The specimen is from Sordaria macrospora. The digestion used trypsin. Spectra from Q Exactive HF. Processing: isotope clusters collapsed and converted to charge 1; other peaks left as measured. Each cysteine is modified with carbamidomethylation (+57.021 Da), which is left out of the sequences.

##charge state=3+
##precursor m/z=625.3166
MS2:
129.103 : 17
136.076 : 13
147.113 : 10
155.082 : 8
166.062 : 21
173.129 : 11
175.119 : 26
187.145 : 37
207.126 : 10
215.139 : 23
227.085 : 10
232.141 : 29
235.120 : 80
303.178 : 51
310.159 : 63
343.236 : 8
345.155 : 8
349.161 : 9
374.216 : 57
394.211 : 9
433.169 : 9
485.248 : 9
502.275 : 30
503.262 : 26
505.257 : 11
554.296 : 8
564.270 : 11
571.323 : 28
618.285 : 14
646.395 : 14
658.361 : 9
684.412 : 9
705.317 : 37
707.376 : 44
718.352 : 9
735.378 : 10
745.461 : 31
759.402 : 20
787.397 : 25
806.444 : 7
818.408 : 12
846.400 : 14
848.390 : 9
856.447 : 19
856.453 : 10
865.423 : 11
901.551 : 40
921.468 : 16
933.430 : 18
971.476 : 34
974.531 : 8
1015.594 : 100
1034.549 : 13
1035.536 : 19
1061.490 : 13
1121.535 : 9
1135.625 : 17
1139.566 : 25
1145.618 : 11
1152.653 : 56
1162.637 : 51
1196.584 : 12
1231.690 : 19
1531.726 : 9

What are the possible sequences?
LGPGPAANGPADK[Biotin]QAAGR
Certainty: strong, 90%

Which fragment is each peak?
374.216	y4
303.178	y3
971.476	y7
502.275	y5
232.141	y2
175.119	y1
1139.566	y9
856.447	y6
1196.584	y10
735.378	b9
718.352	b9-NH3
394.211	PGPAA internal
485.248	y5-NH3

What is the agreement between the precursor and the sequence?
Theoretical m/z = 625.3161, thus error = +0.8 ppm.